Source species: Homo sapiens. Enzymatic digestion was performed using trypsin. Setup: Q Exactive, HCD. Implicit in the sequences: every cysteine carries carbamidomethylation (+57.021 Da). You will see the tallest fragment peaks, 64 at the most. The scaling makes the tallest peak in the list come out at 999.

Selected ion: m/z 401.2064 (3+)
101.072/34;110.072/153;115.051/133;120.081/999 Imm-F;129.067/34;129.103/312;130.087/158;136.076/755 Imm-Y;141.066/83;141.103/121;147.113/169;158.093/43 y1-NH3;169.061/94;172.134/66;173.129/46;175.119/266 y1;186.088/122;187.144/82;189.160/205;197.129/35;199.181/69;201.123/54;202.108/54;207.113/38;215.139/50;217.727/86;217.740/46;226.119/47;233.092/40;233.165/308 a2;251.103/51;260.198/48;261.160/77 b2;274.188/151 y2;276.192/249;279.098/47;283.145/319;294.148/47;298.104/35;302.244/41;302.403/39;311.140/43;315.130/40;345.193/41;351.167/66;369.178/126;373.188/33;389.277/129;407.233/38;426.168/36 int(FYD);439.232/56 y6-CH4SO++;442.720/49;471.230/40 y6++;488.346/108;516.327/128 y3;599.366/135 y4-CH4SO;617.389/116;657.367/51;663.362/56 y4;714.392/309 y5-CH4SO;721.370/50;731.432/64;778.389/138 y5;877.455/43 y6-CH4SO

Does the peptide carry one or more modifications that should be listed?
Yes; oxidation on M5 and a diglycine remnant of ubiquitin on K6.

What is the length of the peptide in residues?
8 residues long.

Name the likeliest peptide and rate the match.
- IFYDM[+15.9949]K[+114.0429]VR	0.99

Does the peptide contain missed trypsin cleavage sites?
Missed sites: 0.

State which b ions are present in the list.
b2.

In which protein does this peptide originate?
Destrin (DSTN, P60981), residues 14 to 21.